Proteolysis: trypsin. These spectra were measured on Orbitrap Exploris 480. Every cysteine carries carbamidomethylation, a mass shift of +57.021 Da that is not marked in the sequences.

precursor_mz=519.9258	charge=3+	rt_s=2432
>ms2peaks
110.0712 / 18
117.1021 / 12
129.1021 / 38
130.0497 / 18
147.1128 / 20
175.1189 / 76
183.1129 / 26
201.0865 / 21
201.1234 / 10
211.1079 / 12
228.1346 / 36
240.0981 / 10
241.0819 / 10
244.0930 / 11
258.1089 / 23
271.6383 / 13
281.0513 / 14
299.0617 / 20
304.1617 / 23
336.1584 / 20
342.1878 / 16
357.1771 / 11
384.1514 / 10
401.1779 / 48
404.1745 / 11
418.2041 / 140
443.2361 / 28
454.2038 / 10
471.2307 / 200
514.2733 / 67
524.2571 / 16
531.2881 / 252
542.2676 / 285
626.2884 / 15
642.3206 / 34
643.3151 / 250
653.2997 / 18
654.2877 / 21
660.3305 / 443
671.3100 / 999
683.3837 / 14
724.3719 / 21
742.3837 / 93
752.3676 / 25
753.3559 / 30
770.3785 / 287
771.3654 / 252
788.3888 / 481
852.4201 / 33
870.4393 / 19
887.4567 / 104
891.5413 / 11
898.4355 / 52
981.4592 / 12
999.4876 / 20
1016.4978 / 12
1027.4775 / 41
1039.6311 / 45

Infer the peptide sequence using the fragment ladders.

Precursor m/z = 519.9258, charge = 3+, neutral mass = 1556.756 Da.

For the y series, read from the C-terminus and start from water plus a proton (19.018):
y1 175.1189: +156.1011 = R
y2 304.1617: +129.0428 = E
y3 418.2041: +114.0424 = N
y4 531.2881: +113.0840 = L/I
y5 660.3305: +129.0424 = E
y6 788.3888: +128.0583 = Q
y7 887.4567: +99.0679 = V
y8 1016.4978: +129.0411 = E
From the final y ion to the full peptide (MH+): 541.27 = an unread stretch

The b-ion series, read from the N-terminus, with a start of 1.007 (one proton):
b? 342.1878: +341.1805 = an unread stretch
b? 471.2307: +129.0429 = E
b? 542.2676: +71.0369 = A
b? 671.3100: +129.0424 = E
b? 770.3785: +99.0685 = V
b? 898.4355: +128.0570 = Q
b? 1027.4775: +129.0420 = E

These singly charged ions give only part of the sequence: [341.1805 Da]EAEVQELNER. Leu and Ile weigh the same, so both are written L.

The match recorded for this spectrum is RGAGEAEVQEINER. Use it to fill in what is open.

- RGAG: calculated 341.181, observed 341.1805
Total: 1556.754 Da calculated, 1556.756 Da from the precursor.

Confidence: near certain, 99%
Peak identities:
y1	175.12
internal EA	201.09
internal VQ	228.13
internal QE-H2O	240.10
internal NE	244.09
internal QE	258.11
b6^2	271.64
y2	304.16
b7^2	336.16
b4	342.19
internal EVQ	357.18
y3-NH3	401.18
y3	418.20
a5	443.24
b5-NH3	454.20
b5	471.23
a6	514.27
b6-H2O	524.26
y4	531.29
b6	542.27
y5-H2O	642.32
a7	643.32
b7-H2O	653.30
b7-NH3	654.29
y5	660.33
b7	671.31
a8	742.38
b8-H2O	752.37
b8-NH3	753.36
b8	770.38
y6-NH3	771.37
y6	788.39
a9	870.44
y7	887.46
b9	898.44
a10	999.49
y8	1016.50
b10	1027.48